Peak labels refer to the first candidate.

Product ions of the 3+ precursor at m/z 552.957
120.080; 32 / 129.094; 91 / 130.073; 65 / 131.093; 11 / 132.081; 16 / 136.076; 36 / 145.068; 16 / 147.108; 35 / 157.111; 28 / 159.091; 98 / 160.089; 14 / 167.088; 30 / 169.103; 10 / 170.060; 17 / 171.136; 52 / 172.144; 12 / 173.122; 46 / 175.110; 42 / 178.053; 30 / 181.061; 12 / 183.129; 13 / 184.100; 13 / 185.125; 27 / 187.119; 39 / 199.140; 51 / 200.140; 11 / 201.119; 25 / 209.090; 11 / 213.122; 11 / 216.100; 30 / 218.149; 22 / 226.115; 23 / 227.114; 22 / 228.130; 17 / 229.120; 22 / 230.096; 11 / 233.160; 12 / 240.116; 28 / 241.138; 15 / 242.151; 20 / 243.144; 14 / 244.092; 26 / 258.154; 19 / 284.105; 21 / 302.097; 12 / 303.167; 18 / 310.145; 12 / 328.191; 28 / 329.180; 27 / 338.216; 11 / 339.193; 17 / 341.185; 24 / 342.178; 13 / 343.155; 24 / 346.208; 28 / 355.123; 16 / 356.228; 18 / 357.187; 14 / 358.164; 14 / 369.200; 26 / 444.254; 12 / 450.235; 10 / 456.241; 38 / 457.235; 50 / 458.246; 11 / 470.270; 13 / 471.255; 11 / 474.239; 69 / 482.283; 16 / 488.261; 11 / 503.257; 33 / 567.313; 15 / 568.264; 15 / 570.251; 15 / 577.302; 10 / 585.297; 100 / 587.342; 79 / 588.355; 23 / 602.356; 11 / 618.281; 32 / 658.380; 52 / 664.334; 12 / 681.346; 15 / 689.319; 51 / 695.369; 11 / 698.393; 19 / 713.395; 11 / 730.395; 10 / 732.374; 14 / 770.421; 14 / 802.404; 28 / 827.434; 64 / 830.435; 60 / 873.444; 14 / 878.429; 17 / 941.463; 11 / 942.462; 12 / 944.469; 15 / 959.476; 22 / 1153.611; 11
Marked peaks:
y2	218.149
y3	346.208
y6	658.380
y7	830.435
y8	959.476
b2	243.144
b3	356.228
b4	470.270
b5	585.297
y2-H2O	200.140
y3-NH3	329.180
y4-NH3	457.235
y8-H2O	941.463
b2-NH3	226.115
b3-H2O	338.216
b6-NH3++	341.185
int. LNDL	456.241
int. KLND	471.255
y8-H2O isotope	942.462
Possible sequences:
1. NKLNDLED[+57.0215]ALQQAK (favoured)

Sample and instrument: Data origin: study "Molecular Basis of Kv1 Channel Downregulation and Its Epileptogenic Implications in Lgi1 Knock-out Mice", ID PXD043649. Taxonomy: Mus musculus. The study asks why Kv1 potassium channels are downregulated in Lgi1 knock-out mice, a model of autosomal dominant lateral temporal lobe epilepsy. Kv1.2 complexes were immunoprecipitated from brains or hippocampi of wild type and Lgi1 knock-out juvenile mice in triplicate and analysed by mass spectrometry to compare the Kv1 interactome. Sample conditions: extract: anti-Kv1.2 immunoprecipitate (CHAPS-solubilised). Proteins were subjected to digestion with trypsin. Note that the instrument was Q Exactive.